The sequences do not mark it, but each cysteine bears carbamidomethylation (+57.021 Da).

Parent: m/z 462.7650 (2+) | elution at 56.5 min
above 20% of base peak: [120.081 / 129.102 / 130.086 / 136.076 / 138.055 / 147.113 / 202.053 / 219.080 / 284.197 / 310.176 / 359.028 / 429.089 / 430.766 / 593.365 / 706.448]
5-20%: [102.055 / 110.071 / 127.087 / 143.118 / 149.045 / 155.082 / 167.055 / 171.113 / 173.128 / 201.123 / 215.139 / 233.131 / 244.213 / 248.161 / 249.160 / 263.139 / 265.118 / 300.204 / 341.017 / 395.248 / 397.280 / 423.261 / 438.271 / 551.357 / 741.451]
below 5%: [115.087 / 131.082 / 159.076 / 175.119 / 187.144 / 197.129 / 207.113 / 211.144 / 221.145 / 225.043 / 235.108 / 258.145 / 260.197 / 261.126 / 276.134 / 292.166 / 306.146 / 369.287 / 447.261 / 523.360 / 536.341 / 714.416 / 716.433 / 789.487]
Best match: AM(+15.99)LGLLYK 99%
Share of listed intensity explained: 49%
Backbone bonds with an ion: 6 of 7
Protein's organism: Entamoeba histolytica
Order not shown by the fragments: A1-M2
Labelled peaks:
129.10,y1-H2O
130.09,y1-NH3
136.08,immonium Y
147.11,y1
155.08,b2-CH4SO
219.08,b2
284.20,internal-LGL
292.17,y2-H2O
310.18,y2
397.28,internal-LGLL
423.26,y3
430.77,precursor-CH4SO 2+
438.27,b5-CH4SO
447.26,internal-GLLY
536.34,y4
551.36,b6-CH4SO
593.37,y5
706.45,y6
714.42,b7-CH4SO
789.49,y7-CH4SO

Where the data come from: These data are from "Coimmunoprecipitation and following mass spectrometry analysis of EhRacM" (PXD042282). The sample derives from Entamoeba histolytica HM-1:IMSS. The sample: strain: HM-1:IMSS; material: trophozoites; genotype: HA-EhRacM overexpression; treatment: DSP crosslinking; medium: BIS medium; extract: anti-HA co-immunoprecipitation eluate. Peptides were produced with trypsin as the protease. Spectrometer: Orbitrap Fusion Lumos.